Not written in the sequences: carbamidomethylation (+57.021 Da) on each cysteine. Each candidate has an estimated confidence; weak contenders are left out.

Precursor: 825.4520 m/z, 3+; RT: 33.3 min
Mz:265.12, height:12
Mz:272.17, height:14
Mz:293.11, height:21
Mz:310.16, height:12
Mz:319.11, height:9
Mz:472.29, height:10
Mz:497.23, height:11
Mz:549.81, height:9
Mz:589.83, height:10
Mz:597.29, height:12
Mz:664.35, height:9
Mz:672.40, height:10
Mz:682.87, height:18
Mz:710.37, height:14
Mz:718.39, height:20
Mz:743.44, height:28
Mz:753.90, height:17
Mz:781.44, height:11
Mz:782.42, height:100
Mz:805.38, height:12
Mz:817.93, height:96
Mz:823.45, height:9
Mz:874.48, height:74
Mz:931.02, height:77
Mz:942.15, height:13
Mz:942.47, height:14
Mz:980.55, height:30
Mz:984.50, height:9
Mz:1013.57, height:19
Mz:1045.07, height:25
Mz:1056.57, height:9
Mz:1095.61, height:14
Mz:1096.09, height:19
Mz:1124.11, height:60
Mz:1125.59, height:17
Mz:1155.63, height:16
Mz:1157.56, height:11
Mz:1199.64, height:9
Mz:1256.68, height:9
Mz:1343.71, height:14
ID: NLGTEVLLAGAAGEGGLLPRPPSER (confident)
Monoisotopic mass: 2473.3289 Da | Intensity explained: 63% | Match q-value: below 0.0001 | Protein: Non-ribosomal peptide synthetase/polyketide synthase (MXAN_3779, Q1D5W2) | Location: 8562-8586 | Order not fixed by the main ion series: N1-L2, G3-T4, G13-E14, G15-R25
Labelled peaks:
y16 2+: 782.42
y17 2+: 817.93
y19 2+: 931.02
y18 2+: 874.48
y23 2+: 1124.11
y20 2+: 980.55
y21 2+: 1045.07
y14 2+: 718.39
y13 2+: 682.87
y15 2+: 753.90
b7-NH3: 710.37
b6-NH3: 597.29
b5-H2O: 497.23
y11 2+: 589.83
b8-NH3: 823.45

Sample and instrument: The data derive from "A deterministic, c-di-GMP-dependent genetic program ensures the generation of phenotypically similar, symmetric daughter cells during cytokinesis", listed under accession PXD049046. Species sampled: Myxococcus xanthus. Sample conditions: material: cells; treatment: biotin 100 µM and cephalexin 35 µg/ml; time: 4 h; medium: 1% CTT liquid medium; extract: streptavidin enrichment of biotinylated proteins, on-bead tryptic digest. The protein sample was treated with trypsin for digestion. The mass spectrometer used was Orbitrap Exploris 480, with HCD as the fragmentation method.